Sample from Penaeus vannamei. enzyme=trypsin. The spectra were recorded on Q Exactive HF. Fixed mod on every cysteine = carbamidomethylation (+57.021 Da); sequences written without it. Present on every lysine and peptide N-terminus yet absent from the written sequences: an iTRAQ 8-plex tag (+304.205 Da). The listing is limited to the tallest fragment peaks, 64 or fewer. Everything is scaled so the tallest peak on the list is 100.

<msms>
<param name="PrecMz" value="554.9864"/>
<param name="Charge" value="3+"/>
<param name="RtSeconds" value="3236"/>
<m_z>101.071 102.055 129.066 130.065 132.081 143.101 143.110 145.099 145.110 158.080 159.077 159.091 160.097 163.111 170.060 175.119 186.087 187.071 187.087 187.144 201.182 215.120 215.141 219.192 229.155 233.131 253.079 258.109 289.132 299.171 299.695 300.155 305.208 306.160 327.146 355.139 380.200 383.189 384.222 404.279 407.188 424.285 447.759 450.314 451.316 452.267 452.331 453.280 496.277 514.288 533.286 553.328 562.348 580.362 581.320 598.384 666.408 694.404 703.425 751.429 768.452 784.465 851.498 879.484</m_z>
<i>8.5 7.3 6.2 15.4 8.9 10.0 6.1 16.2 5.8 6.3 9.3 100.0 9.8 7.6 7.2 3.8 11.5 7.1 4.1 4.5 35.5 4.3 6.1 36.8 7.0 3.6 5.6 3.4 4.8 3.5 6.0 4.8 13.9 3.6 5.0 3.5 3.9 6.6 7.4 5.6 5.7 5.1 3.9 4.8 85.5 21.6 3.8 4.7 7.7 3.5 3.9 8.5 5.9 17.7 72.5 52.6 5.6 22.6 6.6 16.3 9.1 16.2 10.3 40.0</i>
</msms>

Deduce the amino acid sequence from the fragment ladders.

Neutral precursor mass: 1661.937 Da, from m/z 554.9864 at charge 3+.

Beginning at water plus a proton (19.018), read the y ions from the C-terminus:
y1 451.316: +432.298 = K(+304.21)
y2 598.384: +147.068 = F
y3 784.465: +186.081 = W
What is left from the last y ion to MH+: 878.48 = a stretch of undetermined residues

Beginning at a proton (1.007), read the b ions from the N-terminus:
b2 581.320: +580.313 = a gap, perhaps E + F, after taking off the terminal +304.21
b3 694.404: +113.084 = L/I
b4 751.429: +57.025 = G
b5 879.484: +128.055 = Q
Mass difference, last b ion to MH+ minus H2O: 765.45 = a stretch of undetermined residues

Putting the steps together: (580.313 Da)LGQWFK. This is not a full sequence. Mass does not tell L from I, so L stands for either.

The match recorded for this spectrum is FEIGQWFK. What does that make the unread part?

- (itraq8)-FE: calculated 580.316, observed 580.313
Whole peptide: calculated 1661.939 Da, measured 1661.937.

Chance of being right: 99%
Explained peaks: 101.071 (immonium Q); 102.055 (immonium E); 159.091 (immonium W); 160.097 (immonium W isotope); 186.087 (GQ internal); 299.171 (IGQ internal); 299.695 (y2^2+); 300.155 (EIG internal); 305.208 (cleaved tag); 384.222 (y3-NH3^2+); 424.285 (a1); 451.316 (y1); 553.328 (a2); 581.320 (b2); 598.384 (y2); 666.408 (a3); 694.404 (b3); 751.429 (b4); 784.465 (y3); 879.484 (b5)